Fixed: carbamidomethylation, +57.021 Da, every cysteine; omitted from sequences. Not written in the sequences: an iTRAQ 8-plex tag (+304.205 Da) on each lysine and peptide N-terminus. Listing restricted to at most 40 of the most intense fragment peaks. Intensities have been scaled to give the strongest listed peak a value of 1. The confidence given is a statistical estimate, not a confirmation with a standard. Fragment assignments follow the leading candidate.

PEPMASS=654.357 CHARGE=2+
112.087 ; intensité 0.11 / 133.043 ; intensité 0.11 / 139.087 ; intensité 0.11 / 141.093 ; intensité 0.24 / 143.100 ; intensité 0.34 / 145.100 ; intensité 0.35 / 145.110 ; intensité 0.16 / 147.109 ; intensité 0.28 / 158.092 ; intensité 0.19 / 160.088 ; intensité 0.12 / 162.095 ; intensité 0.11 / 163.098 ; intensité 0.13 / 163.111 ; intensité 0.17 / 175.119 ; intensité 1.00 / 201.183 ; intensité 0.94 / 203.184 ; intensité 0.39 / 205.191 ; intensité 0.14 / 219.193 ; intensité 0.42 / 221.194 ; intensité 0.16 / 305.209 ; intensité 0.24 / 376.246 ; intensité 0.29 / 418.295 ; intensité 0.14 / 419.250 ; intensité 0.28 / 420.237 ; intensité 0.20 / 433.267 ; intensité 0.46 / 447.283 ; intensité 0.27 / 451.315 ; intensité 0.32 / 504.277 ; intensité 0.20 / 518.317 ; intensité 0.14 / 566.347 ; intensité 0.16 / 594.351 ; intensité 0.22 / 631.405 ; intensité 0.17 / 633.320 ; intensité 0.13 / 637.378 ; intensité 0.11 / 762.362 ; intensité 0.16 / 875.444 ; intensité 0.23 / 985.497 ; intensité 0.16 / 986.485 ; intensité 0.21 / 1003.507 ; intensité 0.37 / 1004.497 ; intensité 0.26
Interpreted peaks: imm. R-NH3 (112.087) | y1-NH3+ (158.092) | y1+ (175.119) | b1+ (433.267) | y4+ (504.277) | y5+ (633.320) | y6+ (762.362) | y7+ (875.444)
Possible sequences:
* QIEETIDR: 99%
Mods: only the fixed ones
Bonds covered: 5 of 7
Protein: Annexin A5 (ANXA5, P08758)
Species: Homo sapiens
Neutral mass: 1306.699 Da
Termini: one end was not made by the enzyme

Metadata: The sample material stems from Homo sapiens. Conditions of this sample: material: uterosacral ligament connective tissue. Proteins were digested with trypsin. Acquisition was done on Q Exactive.